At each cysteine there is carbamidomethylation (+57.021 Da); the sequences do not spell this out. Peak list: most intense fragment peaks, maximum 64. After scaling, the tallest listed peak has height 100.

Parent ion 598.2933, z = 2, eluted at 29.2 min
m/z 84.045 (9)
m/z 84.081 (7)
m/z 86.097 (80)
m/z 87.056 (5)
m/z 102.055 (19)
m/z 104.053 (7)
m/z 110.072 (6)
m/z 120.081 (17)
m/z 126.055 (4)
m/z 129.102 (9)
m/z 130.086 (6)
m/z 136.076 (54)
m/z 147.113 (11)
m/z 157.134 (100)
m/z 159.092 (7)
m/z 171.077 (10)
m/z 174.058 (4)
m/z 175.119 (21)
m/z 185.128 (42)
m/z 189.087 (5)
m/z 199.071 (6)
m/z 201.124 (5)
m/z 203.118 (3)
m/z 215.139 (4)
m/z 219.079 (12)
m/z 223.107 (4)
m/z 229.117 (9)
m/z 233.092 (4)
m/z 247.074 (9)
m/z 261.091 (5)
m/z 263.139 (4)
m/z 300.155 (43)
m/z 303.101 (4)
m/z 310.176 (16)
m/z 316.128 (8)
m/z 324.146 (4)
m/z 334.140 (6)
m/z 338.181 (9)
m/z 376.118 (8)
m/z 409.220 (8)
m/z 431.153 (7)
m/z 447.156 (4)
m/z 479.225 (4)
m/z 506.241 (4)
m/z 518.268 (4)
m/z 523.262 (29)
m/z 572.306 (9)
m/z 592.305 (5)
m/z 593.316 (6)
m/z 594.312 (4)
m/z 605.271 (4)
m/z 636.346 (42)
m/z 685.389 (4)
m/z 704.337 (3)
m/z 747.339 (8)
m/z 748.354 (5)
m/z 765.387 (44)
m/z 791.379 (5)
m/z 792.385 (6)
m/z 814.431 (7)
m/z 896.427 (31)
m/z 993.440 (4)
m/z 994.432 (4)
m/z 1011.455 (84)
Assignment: ALDMEINAYR
P(correct): 0.99
Runners-up: nothing close
Error: +1.5 ppm
Intensity explained: 74%
Cleavages seen: 8 of 9
Organism: Homo sapiens
Precursor neutral mass: 1194.572 Da
Fragment ions: y1 175.119, y2 338.181, y3 409.220, y4 523.262, y5 636.346, y6 765.387, y7 896.427, y8 1011.455, b2 185.128, b3 300.155, y8-18 993.440, y8-17 994.432, a2 157.134, internal-LD-28 201.124, internal-DM-28 219.079, internal-LD 229.117, internal-DM 247.074, internal-ME 261.091, internal-DME 376.118, imm. E-18 84.045, imm. L/I 86.097, imm. N 87.056, imm. E 102.055, imm. M 104.053, imm. Y 136.076

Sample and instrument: The sample under study is from Homo sapiens. Experimental condition: run type: fraction series; strain: Hep3B; material: cells; health: hepatocellular carcinoma; method: Q Exactive, data-dependent LC-MS/MS; fraction: fraction 2. Fragment ions were generated by HCD.